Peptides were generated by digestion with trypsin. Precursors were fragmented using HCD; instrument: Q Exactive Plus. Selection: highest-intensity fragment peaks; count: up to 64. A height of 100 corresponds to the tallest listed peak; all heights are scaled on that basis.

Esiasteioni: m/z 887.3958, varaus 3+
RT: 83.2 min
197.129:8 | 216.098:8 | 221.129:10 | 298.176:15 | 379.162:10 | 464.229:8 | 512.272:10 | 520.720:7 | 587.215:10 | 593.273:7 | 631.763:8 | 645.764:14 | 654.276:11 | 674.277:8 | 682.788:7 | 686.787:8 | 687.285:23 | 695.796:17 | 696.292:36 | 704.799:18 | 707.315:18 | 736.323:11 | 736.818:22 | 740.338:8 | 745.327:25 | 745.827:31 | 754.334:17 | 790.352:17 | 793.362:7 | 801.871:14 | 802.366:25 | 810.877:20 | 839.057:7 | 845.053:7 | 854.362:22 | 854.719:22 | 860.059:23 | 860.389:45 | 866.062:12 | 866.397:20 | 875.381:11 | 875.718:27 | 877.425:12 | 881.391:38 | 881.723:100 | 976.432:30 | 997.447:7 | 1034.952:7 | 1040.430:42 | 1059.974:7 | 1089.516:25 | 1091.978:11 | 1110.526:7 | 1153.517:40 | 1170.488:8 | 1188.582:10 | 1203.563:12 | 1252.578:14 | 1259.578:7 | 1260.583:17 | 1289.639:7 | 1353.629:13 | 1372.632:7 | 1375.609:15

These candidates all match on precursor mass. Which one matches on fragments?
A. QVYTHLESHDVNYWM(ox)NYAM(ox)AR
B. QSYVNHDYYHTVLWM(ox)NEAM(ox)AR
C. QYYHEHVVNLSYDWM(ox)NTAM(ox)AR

Candidate B: QSYVNHDYYHTVLWM(ox)NEAM(ox)AR. b and y ions matched in the spectrum: 1 for A, 17 for B and 4 for C.

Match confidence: 0.99
Assigned peaks: [(216.098, "b2"), (379.162, "b3"), (464.229, "y4"), (520.720, "y8^2+"), (593.273, "y5"), (645.764, "b10-NH3^2+"), (654.276, "b10^2+"), (695.796, "b11-H2O^2+"), (696.292, "b11-NH3^2+"), (704.799, "b11^2+"), (707.315, "y6"), (745.327, "b12-H2O^2+"), (745.827, "b12-NH3^2+"), (754.334, "b12^2+"), (790.352, "y7-CH4SO"), (801.871, "b13-H2O^2+"), (802.366, "b13-NH3^2+"), (810.877, "b13^2+"), (866.062, "prec-CH4SO^3+"), (866.397, "prec-CH4SO^3+ iso1"), (881.391, "prec-H2O^3+"), (881.723, "prec-NH3^3+"), (976.432, "y8-CH4SO"), (1034.952, "y16^2+"), (1040.430, "y8"), (1059.974, "y17-CH4SO^2+"), (1089.516, "y9-CH4SO"), (1091.978, "y17^2+"), (1153.517, "y9"), (1170.488, "b9"), (1188.582, "y10-CH4SO"), (1252.578, "y10"), (1289.639, "y11-CH4SO"), (1353.629, "y11")]